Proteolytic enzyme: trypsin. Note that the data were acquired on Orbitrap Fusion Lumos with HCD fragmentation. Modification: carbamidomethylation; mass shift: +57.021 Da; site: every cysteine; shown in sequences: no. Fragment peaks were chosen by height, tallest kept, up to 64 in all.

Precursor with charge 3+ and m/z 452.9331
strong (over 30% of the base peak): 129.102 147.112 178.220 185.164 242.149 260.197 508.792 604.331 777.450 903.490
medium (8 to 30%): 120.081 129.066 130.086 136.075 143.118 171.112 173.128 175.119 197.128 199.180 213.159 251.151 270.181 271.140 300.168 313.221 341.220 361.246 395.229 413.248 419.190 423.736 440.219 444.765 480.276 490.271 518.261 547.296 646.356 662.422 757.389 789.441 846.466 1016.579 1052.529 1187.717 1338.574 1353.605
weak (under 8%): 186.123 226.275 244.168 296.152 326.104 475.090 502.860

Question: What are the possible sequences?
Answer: {"AGLVIGK(+114.04)GGETIK": "near certain"}

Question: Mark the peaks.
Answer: y1+ at 147.112, y2+ at 260.197, y3+ at 361.246, y6+ at 604.331, y7+ at 846.466, y7++ at 423.736, y8+ at 903.490, y9+ at 1016.579, y9++ at 508.792, b2+ at 129.066, b3+ at 242.149, b4+ at 341.220, y1-H2O+ at 129.102, y1-NH3+ at 130.086, b10-NH3++ at 490.271, a4+ at 313.221, int. GL-CO at 143.118, int. GL at 171.112, int. LV-CO at 185.164, int. LV at 213.159, int. GLV at 270.181, int. GK(+114.04) at 300.168, int. IGK(+114.04) at 413.248

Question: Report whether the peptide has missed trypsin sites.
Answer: No site was missed.

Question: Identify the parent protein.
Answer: Far upstream element-binding protein 1 (FUBP1, Q96AE4), residues 197 to 209 (shared; other genes: 1).

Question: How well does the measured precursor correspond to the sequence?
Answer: Taking 452.9330 as the calculated m/z, the error equals +0.2 ppm.

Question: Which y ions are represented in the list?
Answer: y1, y2, y3, y6, y7, y8 and y9.